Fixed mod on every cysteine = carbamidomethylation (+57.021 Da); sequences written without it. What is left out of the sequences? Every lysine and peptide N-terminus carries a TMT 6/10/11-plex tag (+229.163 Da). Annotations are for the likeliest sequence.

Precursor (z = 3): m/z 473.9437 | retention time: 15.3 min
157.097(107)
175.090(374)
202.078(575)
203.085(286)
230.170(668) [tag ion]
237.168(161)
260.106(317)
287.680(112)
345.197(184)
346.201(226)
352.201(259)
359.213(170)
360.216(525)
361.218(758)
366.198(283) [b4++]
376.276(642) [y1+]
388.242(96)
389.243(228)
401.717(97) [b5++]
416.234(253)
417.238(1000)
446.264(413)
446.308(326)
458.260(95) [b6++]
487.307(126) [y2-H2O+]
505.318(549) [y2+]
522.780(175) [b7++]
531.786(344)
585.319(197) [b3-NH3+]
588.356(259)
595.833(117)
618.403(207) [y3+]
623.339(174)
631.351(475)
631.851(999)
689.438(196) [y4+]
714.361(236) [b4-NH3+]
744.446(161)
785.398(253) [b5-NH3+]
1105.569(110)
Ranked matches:
1. SREEALEK, secure, 98%
Calculated mass: 1418.8135 Da | Error: -3.0 ppm | Explained intensity: 29% | Bond coverage: 4 of 7 | Precursor neutral mass: 1418.809 Da | Stretches of unproven order: S1-E4

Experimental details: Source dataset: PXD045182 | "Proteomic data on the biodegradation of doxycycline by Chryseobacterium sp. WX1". The sample was taken from Chryseobacterium sp. P567. Recorded for this sample: strain: WX1; material: cells; time: 24 h; medium: doxycycline degradation medium. Enzyme used for proteolysis: trypsin. Acquisition: HCD on Orbitrap Exploris 480.